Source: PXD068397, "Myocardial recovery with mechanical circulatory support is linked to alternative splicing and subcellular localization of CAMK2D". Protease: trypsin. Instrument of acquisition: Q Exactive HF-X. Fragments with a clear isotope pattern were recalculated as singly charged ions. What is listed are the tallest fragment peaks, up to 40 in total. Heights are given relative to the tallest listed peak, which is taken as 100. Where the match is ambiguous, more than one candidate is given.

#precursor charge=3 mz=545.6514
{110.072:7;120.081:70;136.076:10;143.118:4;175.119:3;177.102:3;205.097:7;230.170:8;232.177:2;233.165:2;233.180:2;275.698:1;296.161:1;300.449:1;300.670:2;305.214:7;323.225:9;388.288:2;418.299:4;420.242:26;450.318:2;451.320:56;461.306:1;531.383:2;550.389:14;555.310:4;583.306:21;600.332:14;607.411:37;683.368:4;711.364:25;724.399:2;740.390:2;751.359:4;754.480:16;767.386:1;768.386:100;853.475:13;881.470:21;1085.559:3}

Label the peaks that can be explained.
451.320: y1 +K[+304.2071], 550.389: y2 +V, 275.698: y2^2+, 607.411: y3 +G, 754.480: y4 +F, 420.242: b1 +[+304.2071]-D, 583.306: b2 +Y, 711.364: b3 +Q, 768.386: b4 +G, 881.470: b5 +L, 1085.559: b7 +FG, 751.359: b4-NH3, 555.310: a2, 683.368: a3, 740.390: a4, 853.475: a5, 177.102: internal-FG-CO, 205.097: internal-FG, 120.081: imm F, 136.076: imm Y, 305.214: cleaved tag

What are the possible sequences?
[+304.2071]-DYQGLFGVK[+304.2071] (secure, 99%)

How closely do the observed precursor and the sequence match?
Referenced to the computed m/z of 545.6514, the error is -0.1 ppm.

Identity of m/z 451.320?
The peak at m/z 451.320 comes from y1, that is, the last residue (K), charge 1+.

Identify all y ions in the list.
y1, y2, y3 and y4.

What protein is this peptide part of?
Actin-binding LIM protein 1 (ABLIM1, O14639), residues 276 to 284.